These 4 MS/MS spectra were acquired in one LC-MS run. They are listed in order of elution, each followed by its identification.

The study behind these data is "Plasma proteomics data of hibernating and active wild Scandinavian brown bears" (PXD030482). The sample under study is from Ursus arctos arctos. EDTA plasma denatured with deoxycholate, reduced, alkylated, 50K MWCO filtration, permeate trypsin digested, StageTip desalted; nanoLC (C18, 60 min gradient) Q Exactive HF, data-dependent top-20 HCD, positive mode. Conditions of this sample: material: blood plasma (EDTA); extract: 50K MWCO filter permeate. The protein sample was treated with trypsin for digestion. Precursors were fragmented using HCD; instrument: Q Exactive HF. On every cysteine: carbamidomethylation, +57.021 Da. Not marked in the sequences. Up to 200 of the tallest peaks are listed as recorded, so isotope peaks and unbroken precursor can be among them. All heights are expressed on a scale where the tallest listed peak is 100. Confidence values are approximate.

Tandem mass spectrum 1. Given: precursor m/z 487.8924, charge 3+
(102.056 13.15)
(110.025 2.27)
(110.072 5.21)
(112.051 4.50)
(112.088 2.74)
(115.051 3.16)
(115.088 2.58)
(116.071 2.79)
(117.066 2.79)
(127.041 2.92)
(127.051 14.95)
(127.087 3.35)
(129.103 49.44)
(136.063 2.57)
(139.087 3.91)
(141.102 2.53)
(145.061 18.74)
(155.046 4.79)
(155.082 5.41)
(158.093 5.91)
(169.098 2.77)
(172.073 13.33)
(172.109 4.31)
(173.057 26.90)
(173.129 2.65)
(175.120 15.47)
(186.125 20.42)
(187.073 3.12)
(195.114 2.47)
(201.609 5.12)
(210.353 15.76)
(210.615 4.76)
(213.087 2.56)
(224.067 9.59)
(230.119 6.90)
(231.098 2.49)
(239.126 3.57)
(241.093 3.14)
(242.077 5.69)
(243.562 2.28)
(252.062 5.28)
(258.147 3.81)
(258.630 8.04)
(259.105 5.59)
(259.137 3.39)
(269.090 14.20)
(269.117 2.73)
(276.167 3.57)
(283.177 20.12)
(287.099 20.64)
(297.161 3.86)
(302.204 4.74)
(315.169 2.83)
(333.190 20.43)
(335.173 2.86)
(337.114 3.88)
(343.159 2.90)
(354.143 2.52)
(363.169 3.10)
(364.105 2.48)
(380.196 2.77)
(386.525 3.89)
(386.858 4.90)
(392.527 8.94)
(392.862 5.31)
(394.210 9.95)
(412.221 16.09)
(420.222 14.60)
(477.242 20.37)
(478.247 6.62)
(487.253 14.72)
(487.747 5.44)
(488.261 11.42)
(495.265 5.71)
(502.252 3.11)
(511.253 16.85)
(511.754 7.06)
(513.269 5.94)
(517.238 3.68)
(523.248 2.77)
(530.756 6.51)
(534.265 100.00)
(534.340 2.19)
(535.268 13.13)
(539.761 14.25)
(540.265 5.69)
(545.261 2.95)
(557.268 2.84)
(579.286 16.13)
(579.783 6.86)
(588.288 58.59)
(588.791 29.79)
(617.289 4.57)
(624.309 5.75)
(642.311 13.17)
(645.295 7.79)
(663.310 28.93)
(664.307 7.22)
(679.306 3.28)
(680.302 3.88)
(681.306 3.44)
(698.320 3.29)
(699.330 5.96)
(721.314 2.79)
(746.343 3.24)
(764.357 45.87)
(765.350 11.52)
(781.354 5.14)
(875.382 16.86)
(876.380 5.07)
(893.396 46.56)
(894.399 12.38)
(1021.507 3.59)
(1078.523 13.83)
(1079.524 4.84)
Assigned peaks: 175.120 [y1+], 276.167 [y2+], 333.190 [y3+], 420.222 [y4+], 210.615 [y4++], 477.242 [y5+], 239.126 [y5++], 534.265 [y6+], 663.310 [y7+], 764.357 [y8+], 893.396 [y9+], 1021.507 [y10+], 511.253 [y10++], 1078.523 [y11+], 539.761 [y11++], 588.288 [y12++], 392.527 [y12+++], 173.057 [b2+], 287.099 [b3+], 698.320 [b7+], 158.093 [y1-NH3+], 259.137 [y2-NH3+], 201.609 [y4-H2O++], 230.119 [y5-H2O++], 517.238 [y6-NH3+], 258.630 [y6-H2O++], 645.295 [y7-H2O+], 746.343 [y8-H2O+], 875.382 [y9-H2O+], 502.252 [y10-H2O++], 530.756 [y11-H2O++], 579.286 [y12-H2O++], 155.046 [b2-H2O+], 269.090 [b3-H2O+], 680.302 [b7-H2O+], 781.354 [b8-H2O+], 145.061 [a2+], 259.105 [a3+], 115.051 [internal-GG], 127.087 [internal-PG-CO], 155.082 [internal-PG], 172.073 [internal-GN], 186.125 [internal-GK], 187.073 [internal-EG], 213.087 [internal-ET-H2O], 231.098 [internal-ET], 258.147 [internal-KE], 283.177 [internal-PGK], 315.169 [internal-GKE], 412.221 [internal-PGKE], 513.269 [internal-PGKET], 642.311 [internal-PGKETE], 102.056 [imm. E], 112.088 [imm. R-NH3], 392.862 [y12+++ isotope], 478.247 [y5+ isotope], 511.754 [y10++ isotope], 535.268 [y6+ isotope], 540.265 [y11++ isotope], 579.783 [y12-H2O++ isotope], 588.791 [y12++ isotope], 664.307 [y7+ isotope], 681.306 [b7-H2O+ isotope], 876.380 [y9-H2O+ isotope], 894.399 [y9+ isotope], 1079.524 [y11+ isotope]
Call: DGNPGKETEGGSGTR
Est. probability: 99%
Runners-up: none in contention
Molecular formula: C56H92N20O26 | Calculated mass: 1460.6492 Da | Intensity explained: 75% | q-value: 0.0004 | Precursor neutral mass: 1460.655 Da

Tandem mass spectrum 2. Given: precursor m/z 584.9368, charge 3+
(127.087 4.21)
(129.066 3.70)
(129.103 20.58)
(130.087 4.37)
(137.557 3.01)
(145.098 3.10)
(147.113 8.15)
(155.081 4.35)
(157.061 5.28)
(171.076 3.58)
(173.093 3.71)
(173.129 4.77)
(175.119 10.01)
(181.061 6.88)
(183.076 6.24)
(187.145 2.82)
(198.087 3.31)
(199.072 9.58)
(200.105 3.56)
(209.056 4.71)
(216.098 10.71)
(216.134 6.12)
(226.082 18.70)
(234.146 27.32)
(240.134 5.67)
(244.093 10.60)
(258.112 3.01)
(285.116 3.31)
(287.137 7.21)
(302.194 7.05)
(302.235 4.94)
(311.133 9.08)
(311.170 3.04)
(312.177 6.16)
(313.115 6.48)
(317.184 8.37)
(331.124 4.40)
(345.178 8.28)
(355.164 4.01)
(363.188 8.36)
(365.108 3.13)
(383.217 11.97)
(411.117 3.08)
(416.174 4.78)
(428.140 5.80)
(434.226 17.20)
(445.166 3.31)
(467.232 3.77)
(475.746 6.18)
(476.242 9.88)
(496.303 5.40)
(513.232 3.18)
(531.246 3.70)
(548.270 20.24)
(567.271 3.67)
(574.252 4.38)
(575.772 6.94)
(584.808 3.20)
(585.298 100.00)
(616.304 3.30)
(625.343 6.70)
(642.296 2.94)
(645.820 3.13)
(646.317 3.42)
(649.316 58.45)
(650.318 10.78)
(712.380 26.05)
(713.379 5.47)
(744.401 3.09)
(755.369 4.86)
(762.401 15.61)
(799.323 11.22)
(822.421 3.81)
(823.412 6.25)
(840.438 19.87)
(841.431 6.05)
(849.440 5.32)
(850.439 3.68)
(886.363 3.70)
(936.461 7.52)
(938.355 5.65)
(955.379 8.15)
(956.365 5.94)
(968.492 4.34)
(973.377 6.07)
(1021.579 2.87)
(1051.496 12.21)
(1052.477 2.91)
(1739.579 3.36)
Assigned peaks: 147.113 [y1+], 234.146 [y2+], 363.188 [y3+], 434.226 [y4+], 548.270 [y5+], 649.316 [y6+], 762.401 [y7+], 849.440 [y8+], 936.461 [y9+], 1051.496 [y10+], 244.093 [b2+], 331.124 [b3+], 129.103 [y1-H2O+], 130.087 [y1-NH3+], 216.134 [y2-H2O+], 345.178 [y3-H2O+], 173.093 [y3-H2O++], 531.246 [y5-NH3+], 645.820 [y12-NH3++], 226.082 [b2-H2O+], 313.115 [b3-H2O+], 428.140 [b4-H2O+], 799.323 [b7-H2O+], 886.363 [b8-H2O+], 216.098 [a2+], 287.137 [internal-TNA], 445.166 [internal-NSDQ], 646.317 [y12-NH3++ isotope], 650.318 [y6+ isotope], 850.439 [y8+ isotope]
Call: ENSDQKDSSLTNAESK
Est. probability: 99%
Runners-up: none in contention
Molecular formula: C68H113N21O33 | Calculated mass: 1751.7810 Da | Intensity explained: 43% | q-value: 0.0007 | Precursor neutral mass: 1751.789 Da

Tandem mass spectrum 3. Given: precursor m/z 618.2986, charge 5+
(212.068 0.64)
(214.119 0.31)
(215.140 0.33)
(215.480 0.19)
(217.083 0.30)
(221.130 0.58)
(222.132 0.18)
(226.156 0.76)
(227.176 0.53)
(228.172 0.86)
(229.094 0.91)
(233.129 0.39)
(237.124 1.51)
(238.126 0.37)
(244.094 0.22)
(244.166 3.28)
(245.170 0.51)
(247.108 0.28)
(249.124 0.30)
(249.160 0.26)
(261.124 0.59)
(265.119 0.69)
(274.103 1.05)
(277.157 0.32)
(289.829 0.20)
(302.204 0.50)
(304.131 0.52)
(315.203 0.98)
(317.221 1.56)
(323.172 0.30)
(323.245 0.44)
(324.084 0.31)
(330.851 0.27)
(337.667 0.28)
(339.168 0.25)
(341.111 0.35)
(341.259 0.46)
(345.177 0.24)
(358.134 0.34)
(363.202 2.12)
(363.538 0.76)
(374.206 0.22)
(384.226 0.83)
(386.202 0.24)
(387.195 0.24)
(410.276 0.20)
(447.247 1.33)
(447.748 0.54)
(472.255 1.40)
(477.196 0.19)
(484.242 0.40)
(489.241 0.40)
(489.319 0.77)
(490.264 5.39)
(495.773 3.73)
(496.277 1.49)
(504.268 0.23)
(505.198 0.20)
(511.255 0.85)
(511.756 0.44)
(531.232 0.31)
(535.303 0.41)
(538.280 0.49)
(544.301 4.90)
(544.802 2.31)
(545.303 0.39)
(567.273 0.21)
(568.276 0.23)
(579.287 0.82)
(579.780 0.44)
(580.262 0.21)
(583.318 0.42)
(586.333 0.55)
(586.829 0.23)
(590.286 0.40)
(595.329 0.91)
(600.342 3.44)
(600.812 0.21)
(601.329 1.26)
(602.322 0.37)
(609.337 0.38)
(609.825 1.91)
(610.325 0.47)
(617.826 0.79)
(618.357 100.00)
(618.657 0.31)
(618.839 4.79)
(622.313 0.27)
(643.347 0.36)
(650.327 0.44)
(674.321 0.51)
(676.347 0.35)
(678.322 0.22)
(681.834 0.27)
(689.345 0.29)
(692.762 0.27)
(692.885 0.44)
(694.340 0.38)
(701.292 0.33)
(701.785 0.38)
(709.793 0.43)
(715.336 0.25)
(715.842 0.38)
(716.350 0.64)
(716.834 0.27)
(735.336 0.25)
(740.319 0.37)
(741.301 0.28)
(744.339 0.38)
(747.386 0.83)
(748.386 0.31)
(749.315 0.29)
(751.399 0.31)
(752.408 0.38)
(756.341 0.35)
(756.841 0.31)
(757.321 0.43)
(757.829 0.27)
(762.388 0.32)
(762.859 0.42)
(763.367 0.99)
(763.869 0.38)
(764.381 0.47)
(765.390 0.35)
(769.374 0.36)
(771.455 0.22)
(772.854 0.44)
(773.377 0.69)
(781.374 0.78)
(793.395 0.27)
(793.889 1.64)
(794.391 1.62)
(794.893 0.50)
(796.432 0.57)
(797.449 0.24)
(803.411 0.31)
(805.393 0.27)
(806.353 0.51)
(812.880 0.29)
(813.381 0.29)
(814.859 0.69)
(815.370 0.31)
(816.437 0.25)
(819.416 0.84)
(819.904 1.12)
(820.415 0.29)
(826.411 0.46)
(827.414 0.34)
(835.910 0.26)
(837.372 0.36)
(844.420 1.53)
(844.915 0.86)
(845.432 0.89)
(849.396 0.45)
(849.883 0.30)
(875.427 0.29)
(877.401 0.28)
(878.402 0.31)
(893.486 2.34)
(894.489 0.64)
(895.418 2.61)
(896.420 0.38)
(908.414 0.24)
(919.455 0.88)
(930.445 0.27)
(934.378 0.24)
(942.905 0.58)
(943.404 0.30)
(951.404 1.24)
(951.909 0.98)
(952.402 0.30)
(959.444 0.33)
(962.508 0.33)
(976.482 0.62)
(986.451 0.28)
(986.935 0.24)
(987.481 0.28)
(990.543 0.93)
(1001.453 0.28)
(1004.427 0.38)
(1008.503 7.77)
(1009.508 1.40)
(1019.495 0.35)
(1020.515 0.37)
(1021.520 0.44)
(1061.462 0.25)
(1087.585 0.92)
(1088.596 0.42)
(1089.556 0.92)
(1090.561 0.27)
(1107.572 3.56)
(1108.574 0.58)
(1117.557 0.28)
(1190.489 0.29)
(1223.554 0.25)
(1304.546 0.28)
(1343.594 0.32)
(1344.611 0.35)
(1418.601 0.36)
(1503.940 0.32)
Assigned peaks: 244.166 [y2+], 315.203 [y3+], 796.432 [y8+], 893.486 [y9+], 447.247 [y9++], 990.543 [y10+], 495.773 [y10++], 330.851 [y10+++], 1087.585 [y11+], 544.301 [y11++], 363.202 [y11+++], 229.094 [b2+], 358.134 [b3+], 709.793 [b12++], 814.859 [b14++], 951.404 [b17++], 226.156 [y2-H2O+], 212.068 [b2-NH3+], 341.111 [b3-NH3+], 749.315 [b13-H2O++], 806.353 [b14-NH3++], 274.103 [internal-SEG], 484.242 [internal-PLSEG], 579.287 [internal-PSASHV], 245.170 [y2+ isotope], 363.538 [y11+++ isotope], 447.748 [y9++ isotope], 496.277 [y10++ isotope], 544.802 [y11++ isotope], 545.303 [y11++ 2nd isotope], 894.489 [y9+ isotope], 951.909 [b17++ isotope], 1088.596 [y11+ isotope]
Call: NNEGTYYTSHHNPLSEGVPPPSASHVAPK
Est. probability: 90%
Runners-up: none in contention
Molecular formula: C135H199N39O45 | Calculated mass: 3086.4482 Da | Intensity explained: 16% | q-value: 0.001 | Precursor neutral mass: 3086.457 Da

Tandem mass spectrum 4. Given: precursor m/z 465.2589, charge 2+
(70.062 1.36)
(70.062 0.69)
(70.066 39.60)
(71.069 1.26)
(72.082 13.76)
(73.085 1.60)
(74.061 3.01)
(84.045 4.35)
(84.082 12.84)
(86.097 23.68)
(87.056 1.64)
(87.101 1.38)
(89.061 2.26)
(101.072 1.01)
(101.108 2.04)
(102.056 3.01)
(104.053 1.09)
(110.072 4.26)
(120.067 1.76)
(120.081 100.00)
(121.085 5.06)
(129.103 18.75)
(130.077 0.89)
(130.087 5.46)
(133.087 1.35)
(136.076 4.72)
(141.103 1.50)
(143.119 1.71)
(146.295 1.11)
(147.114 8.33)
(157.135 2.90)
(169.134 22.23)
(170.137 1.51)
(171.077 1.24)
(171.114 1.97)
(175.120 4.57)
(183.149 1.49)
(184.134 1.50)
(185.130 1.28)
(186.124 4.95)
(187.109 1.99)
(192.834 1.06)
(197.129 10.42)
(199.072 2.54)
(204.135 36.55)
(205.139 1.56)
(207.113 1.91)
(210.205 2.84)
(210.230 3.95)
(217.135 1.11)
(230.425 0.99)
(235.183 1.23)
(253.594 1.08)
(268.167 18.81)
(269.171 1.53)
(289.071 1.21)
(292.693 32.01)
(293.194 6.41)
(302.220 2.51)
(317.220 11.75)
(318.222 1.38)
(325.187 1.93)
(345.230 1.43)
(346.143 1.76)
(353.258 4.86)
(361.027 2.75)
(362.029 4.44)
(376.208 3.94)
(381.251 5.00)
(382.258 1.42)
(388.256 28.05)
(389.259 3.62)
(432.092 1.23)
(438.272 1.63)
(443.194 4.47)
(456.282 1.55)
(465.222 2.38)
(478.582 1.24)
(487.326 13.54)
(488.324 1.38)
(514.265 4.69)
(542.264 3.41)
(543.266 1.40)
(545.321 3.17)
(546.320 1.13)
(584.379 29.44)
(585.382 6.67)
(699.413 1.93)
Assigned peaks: 147.114 [y1+], 204.135 [y2+], 317.220 [y3+], 388.256 [y4+], 487.326 [y5+], 584.379 [y6+], 292.693 [y6++], 199.072 [b2+], 346.143 [b3+], 443.194 [b4+], 542.264 [b5+], 129.103 [y1-H2O+], 130.087 [y1-NH3+], 186.124 [y2-H2O+], 187.109 [y2-NH3+], 84.045 [a1+], 171.077 [a2+], 514.265 [a5+], 143.119 [internal-VA-CO], 157.135 [internal-AI-CO], 169.134 [internal-PV-CO], 171.114 [internal-VA], 185.130 [internal-AI], 197.129 [internal-PV], 268.167 [internal-PVA], 381.251 [internal-PVAI], 438.272 [internal-PVAIG], 70.066 [imm. P], 72.082 [imm. V], 84.082 [imm. K-NH3], 86.097 [imm. L/I], 101.072 [imm. Q], 101.108 [imm. K], 120.081 [imm. F], 71.069 [imm. P isotope], 73.085 [imm. V isotope], 87.101 [imm. L/I isotope], 121.085 [imm. F isotope], 170.137 [internal-PV-CO isotope], 205.139 [y2+ isotope], 269.171 [internal-PVA isotope], 293.194 [y6++ isotope], 318.222 [y3+ isotope], 382.258 [internal-PVAI isotope], 389.259 [y4+ isotope], 543.266 [b5+ isotope], 585.382 [y6+ isotope]
Call: [Gln->pyro-Glu]-QSFPVAIGK
Est. probability: 99%
Runners-up: none in contention
Molecular formula: C44H68N10O12 | Calculated mass: 928.5018 Da | Intensity explained: 85% | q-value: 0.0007 | Precursor neutral mass: 928.503 Da